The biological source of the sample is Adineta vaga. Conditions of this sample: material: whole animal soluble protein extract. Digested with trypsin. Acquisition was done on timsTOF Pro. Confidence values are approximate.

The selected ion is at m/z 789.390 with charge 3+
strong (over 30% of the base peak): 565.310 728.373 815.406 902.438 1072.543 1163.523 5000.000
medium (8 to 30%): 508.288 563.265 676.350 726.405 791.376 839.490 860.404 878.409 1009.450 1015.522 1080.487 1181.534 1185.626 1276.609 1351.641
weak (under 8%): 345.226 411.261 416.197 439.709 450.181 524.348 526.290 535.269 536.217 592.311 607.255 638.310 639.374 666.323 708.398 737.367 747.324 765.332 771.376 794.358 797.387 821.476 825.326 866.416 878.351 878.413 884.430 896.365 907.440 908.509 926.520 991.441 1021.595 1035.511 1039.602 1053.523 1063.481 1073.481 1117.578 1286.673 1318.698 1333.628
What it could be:
1. LAAC[Carbamidomethyl]FLDSMATLGLSSYGYGLR (98%)
Modified residues: carbamidomethylation on C4; Elemental formula: C105H164N26O32S2; Theoretical neutral mass: 2365.1446 Da; Share of listed intensity explained: 72%; Order taken from the database: L1-C4, G20-R22
Marked peaks:
- y3, 345.226
- b4, 416.197
- int AAC[Carbamidomethyl]F, 450.181
- y4, 508.288
- a5, 535.269
- int C[Carbamidomethyl]FLD, 536.217
- b5, 563.265
- y5, 565.310
- b6, 676.350
- y6, 728.373
- b7, 791.376
- y7, 815.406
- b8-H2O, 860.404
- b8, 878.409
- y8-H2O, 884.430
- y8, 902.438
- b9-H2O, 991.441
- b9, 1009.450
- y9, 1015.522
- y10, 1072.543
- b10, 1080.487
- b11-H2O, 1163.523
- b11, 1181.534
- y11, 1185.626
- b12-H2O, 1276.609
- y12, 1286.673
- b13-H2O, 1333.628
- b13, 1351.641